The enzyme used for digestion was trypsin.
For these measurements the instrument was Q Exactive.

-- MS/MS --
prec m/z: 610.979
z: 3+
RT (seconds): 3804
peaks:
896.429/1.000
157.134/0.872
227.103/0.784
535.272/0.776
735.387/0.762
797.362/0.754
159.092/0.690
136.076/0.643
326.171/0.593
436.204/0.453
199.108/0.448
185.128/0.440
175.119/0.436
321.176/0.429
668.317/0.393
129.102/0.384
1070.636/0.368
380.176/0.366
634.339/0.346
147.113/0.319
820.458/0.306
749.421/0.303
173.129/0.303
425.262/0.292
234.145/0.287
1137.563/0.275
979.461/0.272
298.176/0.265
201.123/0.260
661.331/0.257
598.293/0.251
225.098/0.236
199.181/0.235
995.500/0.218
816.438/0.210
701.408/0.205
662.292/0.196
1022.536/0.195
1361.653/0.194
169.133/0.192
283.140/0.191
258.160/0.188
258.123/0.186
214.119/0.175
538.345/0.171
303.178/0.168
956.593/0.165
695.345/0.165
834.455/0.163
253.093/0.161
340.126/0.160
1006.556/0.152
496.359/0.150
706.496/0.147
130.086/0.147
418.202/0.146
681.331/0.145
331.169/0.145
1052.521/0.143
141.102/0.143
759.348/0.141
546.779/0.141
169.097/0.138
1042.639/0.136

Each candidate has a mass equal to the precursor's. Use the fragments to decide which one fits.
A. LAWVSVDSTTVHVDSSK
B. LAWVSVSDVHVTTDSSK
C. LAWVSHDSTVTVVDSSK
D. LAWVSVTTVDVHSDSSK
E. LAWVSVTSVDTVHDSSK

C. b and y ions matched: 8 for A, 7 for B, 14 for C, 7 for D and 7 for E.

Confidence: confident, 99%
Assignments:
mz,ion
147.11,y(1)
234.15,y(2)
321.18,y(3)
436.20,y(4)
535.27,y(5)
634.34,y(6)
735.39,y(7)
834.46,y(8)
1022.54,y(10)
1137.56,y(11)
1361.65,y(13)
681.33,y(13)^2
185.13,b(2)
896.43,b(8)
129.10,y(1)-18
130.09,y(1)-17
816.44,y(8)-18
979.46,b(9)-18
157.13,a(2)
340.13,internal SHD
159.09,Imm-W